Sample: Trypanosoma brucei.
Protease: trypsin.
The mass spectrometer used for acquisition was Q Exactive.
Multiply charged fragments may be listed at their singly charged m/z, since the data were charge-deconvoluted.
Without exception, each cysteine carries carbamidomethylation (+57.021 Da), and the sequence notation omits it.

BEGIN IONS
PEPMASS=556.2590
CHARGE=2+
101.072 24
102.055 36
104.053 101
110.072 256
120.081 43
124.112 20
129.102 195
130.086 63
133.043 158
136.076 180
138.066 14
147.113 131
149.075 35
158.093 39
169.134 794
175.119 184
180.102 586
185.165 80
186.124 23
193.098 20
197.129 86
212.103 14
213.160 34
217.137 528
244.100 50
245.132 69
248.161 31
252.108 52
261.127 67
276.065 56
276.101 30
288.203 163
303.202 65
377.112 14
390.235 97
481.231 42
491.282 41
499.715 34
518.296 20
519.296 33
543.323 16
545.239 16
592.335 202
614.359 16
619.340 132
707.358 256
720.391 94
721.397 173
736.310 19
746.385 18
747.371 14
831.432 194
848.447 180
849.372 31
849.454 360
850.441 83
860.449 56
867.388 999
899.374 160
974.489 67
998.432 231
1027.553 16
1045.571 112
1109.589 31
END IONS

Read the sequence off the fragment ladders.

Precursor m/z 556.2590 at 2+ works out to 1110.503 Da neutral mass.

y-ion ladder, read starting at the C-terminus, from H2O plus a proton (19.018):
y1 147.113: +128.095 = K
y 303.202: +156.089 = possibly R, or G + V (order not shown)
y 390.235: +87.033 = S
y 491.282: +101.047 = T
y 592.335: +101.053 = T
y 707.358: +115.023 = D
y 867.388: +160.030 = C(+57.02)
y 998.432: +131.044 = M
MH+ exceeds the last y ion by 113.08, corresponding to L/I

From these steps alone: LMCDTTS{156.089}K. Each L may be isoleucine.

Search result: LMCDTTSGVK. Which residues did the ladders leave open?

- GV: calculated 156.090, observed 156.089
Its calculated mass is 1110.505 Da, and the precursor gives 1110.503.

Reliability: near certain, 99%
Fragment annotation: imm. M 104.053, y1-H2O 129.102, y1-NH3 130.086, imm. C(cam) 133.043, y1 147.113, a2 217.137, b2 245.132, y3 303.202, int. CDT 377.112, y4 390.235, y5 491.282, y9^2 499.715, y6 592.335, y7 707.358, y8-H2O 849.372, y8 867.388, y9 998.432